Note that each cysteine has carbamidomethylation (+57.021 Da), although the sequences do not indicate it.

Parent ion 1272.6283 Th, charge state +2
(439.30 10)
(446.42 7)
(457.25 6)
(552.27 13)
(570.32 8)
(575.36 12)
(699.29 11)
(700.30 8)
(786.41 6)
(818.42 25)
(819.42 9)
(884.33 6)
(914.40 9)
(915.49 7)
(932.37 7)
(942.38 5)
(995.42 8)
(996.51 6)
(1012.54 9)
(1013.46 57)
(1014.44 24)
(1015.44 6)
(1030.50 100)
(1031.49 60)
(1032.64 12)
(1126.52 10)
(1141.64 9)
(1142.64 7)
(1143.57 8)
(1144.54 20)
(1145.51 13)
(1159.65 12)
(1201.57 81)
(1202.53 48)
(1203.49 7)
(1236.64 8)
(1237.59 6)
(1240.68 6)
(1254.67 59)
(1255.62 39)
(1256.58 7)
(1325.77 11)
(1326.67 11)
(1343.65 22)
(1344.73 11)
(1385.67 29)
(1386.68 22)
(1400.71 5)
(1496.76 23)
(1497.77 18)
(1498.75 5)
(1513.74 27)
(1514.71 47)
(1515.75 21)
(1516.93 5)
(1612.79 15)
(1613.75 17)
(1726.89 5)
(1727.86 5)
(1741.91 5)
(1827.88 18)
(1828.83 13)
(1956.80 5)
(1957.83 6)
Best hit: EPFTLESQVQIAGNPDGWEWIK [99%]
Modified residues: none
Molecular formula: C117H170N28O36
Monoisotopic mass: 2543.2333 Da
Share of listed intensity explained: 80%
Ions assigned:
| m/z | ion |
|---|---|
| 446.42 | y3 |
| 457.25 | b4-18 |
| 570.32 | b5-18 |
| 575.36 | y4 |
| 699.29 | b6-18 |
| 786.41 | b7-18 |
| 818.42 | y6 |
| 819.42 | y6 M+1 |
| 914.40 | b8-18 |
| 932.37 | b8 |
| 1012.54 | y8-18 |
| 1013.46 | b9-18 |
| 1030.50 | y8 |
| 1126.52 | y9-18 |
| 1141.64 | b10-18 |
| 1144.54 | y9 |
| 1145.51 | y9 M+1 |
| 1159.65 | b10 or y20^2 |
| 1201.57 | y10 |
| 1202.53 | y10 M+1 |
| 1254.67 | b11-18 |
| 1255.62 | b11-18 M+1 |
| 1325.77 | b12-18 |
| 1326.67 | b12-17 |
| 1343.65 | b12 |
| 1344.73 | b12 M+1 |
| 1385.67 | y12 |
| 1386.68 | y12 M+1 |
| 1400.71 | b13 |
| 1496.76 | b14-18 |
| 1497.77 | b14-18 M+1 |
| 1513.74 | y13 |
| 1514.71 | b14 |
| 1515.75 | b14 M+1 |
| 1612.79 | y14 |
| 1613.75 | y14 M+1 |
| 1726.89 | b16 |
| 1727.86 | b16 M+1 |
| 1827.88 | y16 |
| 1828.83 | y16 M+1 |
| 1956.80 | y17 |
| 1957.83 | y17 M+1 |

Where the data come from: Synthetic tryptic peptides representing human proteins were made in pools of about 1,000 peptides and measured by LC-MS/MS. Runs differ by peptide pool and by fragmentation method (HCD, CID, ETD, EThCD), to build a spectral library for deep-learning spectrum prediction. Acquisition details: instrument Orbitrap Fusion ETD, fragmentation CID. Fragment masses are of low resolution, good to about 0.5 m/z. Source: synthetic peptides.